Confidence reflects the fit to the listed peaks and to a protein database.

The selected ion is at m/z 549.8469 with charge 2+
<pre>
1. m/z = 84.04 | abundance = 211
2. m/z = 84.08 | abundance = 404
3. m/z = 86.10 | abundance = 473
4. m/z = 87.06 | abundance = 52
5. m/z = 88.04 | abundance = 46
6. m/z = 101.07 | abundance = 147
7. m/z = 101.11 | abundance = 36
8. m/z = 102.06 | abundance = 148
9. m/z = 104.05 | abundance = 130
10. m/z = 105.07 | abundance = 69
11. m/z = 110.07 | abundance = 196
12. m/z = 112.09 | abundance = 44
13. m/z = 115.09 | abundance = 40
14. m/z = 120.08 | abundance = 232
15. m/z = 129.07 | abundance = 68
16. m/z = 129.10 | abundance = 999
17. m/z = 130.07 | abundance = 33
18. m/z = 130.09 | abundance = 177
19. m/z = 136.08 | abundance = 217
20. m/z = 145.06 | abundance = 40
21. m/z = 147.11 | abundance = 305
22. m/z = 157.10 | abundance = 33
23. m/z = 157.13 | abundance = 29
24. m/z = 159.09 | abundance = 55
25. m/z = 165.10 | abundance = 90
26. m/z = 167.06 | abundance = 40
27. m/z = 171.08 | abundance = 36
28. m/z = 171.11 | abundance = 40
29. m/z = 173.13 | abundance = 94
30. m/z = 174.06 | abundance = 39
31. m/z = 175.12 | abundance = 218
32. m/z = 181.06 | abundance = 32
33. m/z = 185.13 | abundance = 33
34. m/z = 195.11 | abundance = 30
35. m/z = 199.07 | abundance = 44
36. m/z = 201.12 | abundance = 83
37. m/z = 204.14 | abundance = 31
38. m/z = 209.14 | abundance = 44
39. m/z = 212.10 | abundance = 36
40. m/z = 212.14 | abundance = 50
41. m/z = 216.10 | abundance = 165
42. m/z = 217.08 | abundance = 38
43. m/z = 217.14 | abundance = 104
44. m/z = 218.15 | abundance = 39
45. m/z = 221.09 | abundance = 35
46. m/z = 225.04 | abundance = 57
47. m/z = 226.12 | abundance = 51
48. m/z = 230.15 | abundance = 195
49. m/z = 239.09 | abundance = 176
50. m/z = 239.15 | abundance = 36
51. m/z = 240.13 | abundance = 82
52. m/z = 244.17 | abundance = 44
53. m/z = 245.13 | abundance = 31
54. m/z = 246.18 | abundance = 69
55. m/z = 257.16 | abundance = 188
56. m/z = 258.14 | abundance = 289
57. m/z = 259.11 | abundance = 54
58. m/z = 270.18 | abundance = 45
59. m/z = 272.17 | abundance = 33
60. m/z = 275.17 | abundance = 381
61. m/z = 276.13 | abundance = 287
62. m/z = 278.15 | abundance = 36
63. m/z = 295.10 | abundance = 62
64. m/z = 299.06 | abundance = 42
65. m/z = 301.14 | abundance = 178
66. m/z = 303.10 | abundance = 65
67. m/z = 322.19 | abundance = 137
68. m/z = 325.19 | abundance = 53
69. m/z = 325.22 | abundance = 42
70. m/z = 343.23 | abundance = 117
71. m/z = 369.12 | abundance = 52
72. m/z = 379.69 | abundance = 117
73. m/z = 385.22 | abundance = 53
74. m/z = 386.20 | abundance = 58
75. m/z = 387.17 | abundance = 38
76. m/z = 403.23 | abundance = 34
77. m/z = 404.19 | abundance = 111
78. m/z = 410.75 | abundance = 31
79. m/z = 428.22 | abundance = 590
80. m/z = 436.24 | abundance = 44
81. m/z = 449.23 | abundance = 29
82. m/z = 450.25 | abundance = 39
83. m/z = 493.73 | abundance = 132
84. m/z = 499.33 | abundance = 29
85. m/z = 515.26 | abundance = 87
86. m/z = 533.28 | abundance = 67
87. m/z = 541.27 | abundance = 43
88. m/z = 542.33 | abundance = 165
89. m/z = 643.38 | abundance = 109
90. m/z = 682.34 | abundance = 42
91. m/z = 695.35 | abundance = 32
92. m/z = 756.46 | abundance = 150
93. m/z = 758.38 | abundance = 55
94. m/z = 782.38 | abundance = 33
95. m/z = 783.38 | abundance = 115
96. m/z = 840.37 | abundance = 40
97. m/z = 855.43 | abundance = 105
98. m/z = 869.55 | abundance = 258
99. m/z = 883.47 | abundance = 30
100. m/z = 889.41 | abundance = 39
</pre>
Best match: TKLITPQVAK
Posterior probability: 0.99
Runners-up: none found
Molecular formula: C50H91N13O14; Precursor error: -1.5 ppm; Matched intensity: 37%; Backbone bonds with an ion: 7 of 9; Neutral mass: 1097.679 Da
Explained peaks:
y1+: 147.11
y2+: 218.15
y5+: 542.33
y6+: 643.38
y7+: 756.46
y8+: 869.55
y9++: 499.33
b2+: 230.15
b3+: 343.23
y1-H2O+: 129.10
y1-NH3+: 130.09
y2-NH3+: 201.12
b2-H2O+: 212.14
b3-H2O+: 325.22
b5-H2O++: 270.18
PQV internal: 325.19
immonium Q-NH3: 84.04
immonium K-NH3: 84.08
immonium L/I: 86.10
immonium Q: 101.07
immonium K: 101.11

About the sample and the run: Organisms in this study: Homo sapiens and Mus musculus. Enzymatic digestion was performed using trypsin. Analysis was carried out on Q Exactive.